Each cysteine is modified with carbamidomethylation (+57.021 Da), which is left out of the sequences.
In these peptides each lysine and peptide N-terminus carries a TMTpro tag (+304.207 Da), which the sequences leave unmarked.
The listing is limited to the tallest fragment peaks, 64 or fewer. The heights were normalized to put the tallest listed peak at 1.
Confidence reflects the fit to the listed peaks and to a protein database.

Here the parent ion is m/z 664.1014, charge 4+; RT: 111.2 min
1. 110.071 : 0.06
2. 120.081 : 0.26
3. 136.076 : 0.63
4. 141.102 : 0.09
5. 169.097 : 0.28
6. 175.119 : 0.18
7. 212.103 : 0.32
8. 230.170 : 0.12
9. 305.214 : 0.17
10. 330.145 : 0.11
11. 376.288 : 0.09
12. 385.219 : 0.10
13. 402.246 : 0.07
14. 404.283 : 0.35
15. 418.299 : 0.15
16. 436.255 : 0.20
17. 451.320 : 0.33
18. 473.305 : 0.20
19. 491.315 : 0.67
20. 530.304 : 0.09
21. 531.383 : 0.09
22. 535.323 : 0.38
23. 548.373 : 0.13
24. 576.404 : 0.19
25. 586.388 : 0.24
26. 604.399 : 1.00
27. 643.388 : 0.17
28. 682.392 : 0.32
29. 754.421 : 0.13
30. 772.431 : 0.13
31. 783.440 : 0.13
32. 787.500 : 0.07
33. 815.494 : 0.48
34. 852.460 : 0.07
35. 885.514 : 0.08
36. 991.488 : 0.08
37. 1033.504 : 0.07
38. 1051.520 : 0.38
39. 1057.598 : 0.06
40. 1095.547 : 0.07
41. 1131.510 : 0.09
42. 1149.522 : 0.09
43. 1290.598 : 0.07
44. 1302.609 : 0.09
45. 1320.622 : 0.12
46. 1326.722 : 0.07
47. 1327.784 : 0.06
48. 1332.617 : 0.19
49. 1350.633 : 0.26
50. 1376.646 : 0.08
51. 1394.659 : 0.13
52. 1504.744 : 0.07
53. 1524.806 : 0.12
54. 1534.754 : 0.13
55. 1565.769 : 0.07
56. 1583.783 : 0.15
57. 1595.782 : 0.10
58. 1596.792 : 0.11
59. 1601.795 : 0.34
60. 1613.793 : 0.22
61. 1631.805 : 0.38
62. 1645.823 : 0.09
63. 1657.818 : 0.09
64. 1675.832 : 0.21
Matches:
- VSLPNYPAIPSDATLEIQNLR plus a calcium ion in place of two protons (+37.947 Da), site not determined (90%)
Protein: Aggrecan core protein (Acan, Q61282); Residues: 104-124; Measured neutral mass: 2652.376 Da
Assigned peaks: immonium Y at 136.076, int. PA-CO at 141.102, int. PA at 169.097, y1 at 175.119, int. PN at 212.103, whole tag at 305.214, a1 at 376.288, y3-NH3 at 385.219, y3 at 402.246, b1 at 404.283, b2-H2O at 473.305, b2 at 491.315, y4 at 530.304, a3 at 576.404, b3-H2O at 586.388, b3 at 604.399, y5 at 643.388, y6-H2O at 754.421, y6 at 772.431, a5 at 787.500, b5 at 815.494, y7 at 885.514, y9 at 1057.598, y12-H2O at 1376.646, y12 at 1394.659, b12 at 1596.792, y15-H2O at 1657.818, y15 at 1675.832

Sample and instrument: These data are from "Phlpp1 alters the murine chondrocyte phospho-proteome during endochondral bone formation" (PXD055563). The origin of the sample is Mus musculus. Sample conditions: material: chondrocytes; extract: total protein (unenriched); fraction: 07. Proteins were subjected to digestion with trypsin. The mass spectrometer was Orbitrap Fusion Lumos.